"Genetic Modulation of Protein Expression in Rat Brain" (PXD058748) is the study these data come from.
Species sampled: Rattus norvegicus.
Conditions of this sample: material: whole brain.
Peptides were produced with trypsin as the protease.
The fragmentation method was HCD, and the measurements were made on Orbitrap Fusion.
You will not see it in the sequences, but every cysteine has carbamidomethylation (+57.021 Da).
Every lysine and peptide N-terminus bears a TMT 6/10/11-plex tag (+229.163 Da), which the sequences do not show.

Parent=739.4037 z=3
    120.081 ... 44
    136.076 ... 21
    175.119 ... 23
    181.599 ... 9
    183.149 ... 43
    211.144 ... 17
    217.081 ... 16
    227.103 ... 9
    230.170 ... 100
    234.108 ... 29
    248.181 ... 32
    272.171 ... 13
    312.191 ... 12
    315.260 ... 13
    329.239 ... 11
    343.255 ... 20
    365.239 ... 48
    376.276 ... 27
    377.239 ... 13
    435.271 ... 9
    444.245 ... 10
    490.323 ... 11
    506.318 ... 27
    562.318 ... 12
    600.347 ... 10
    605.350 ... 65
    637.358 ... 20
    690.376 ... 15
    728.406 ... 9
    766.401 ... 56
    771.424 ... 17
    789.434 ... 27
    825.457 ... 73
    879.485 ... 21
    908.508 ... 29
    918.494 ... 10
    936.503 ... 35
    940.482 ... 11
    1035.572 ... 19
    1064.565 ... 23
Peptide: IYMELQGLVDPQSQLPR
Posterior probability: 0.98
Runners-up: none
PTMs: only the fixed ones | Calculated monoisotopic mass: 2215.1874 Da | Precursor error: +0.9 ppm | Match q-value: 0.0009 | Source protein: Valine--tRNA ligase, mitochondrial (Vars2, Q6MG21) | Location: 988-1004 | Taxon: Rattus norvegicus | Neutral mass: 2215.189 Da | Residues whose order the peaks leave open: Q6-G7, L8-V9, S13-L15
Peak identities: y(1) +R (175.119), y(2) +P (272.171), y(5) +SQL (600.347), y(6) +Q (728.406), y(7) +P (825.457), y(8) +D (940.482), b(1) +I (343.255), b(2) +Y (506.318), b(3) +M (637.358), b(4) +E (766.401), b(5) +L (879.485), b(7) +QG (1064.565), a(1) (315.260), Imm-Y (136.076), whole tag (230.170)